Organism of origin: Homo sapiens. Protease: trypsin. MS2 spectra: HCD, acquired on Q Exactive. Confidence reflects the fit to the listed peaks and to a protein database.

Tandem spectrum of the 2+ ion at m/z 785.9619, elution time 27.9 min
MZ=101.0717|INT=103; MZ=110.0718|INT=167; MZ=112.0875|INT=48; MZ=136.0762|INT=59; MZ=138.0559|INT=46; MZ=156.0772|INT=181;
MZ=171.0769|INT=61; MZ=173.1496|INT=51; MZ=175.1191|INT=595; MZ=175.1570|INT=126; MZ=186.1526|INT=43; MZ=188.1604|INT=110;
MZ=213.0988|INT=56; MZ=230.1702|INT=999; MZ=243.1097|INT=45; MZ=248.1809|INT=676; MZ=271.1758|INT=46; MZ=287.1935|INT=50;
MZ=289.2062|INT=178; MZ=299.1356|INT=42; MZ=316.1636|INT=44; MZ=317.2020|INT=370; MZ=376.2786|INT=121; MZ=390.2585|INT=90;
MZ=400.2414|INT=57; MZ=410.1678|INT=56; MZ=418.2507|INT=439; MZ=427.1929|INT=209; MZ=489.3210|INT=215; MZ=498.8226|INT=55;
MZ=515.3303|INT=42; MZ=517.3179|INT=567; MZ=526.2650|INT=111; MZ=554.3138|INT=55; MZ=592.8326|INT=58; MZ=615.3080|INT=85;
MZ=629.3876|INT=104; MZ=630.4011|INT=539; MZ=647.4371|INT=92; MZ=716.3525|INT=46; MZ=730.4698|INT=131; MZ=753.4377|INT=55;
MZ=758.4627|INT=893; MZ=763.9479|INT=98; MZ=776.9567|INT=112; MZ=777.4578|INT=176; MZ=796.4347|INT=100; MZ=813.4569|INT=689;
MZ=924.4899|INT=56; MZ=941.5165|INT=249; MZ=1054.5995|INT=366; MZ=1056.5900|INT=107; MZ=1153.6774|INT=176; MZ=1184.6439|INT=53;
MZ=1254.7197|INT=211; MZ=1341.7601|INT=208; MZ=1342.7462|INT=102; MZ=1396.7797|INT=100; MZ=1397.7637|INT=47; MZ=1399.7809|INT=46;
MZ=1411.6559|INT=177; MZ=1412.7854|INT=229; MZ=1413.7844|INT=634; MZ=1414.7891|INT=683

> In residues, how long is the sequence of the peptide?
It contains 12 residues.

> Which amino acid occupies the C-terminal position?
R, arginine.

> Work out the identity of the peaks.
  175.12 y1
  515.33 y4
  813.46 y7
  941.52 y8
  1054.60 y9
  1153.68 y10
  1254.72 y11
  317.20 b1
  418.25 b2
  517.32 b3
  630.40 b4
  758.46 b5
  1056.59 b8
  1184.64 b9
  271.18 y2-NH3
  796.43 y7-NH3
  924.49 y8-NH3
  400.24 b2-H2O
  289.21 a1
  390.26 a2
  489.32 a3
  730.47 a5
  776.96 precursor-H2O(2+)
  243.11 internal NQ
  299.14 internal PSN
  427.19 internal QPSN
  526.27 internal PSNQV
  101.07 immonium Q
  112.09 immonium R-NH3
  230.17 whole tag
  777.46 precursor-H2O(2+) 13C

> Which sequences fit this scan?
[TMT6plex]-STVLQPSNQVLR, probability 0.99

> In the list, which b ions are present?
b1, b2, b3, b4, b5, b8 and b9.

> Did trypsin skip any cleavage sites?
Zero missed sites.

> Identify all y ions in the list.
y1, y4, y7, y8, y9, y10 and y11.

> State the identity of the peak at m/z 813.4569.
Peak at m/z 813.4569, assigned y7: the last 7 residues (PSNQVLR), charge 1+.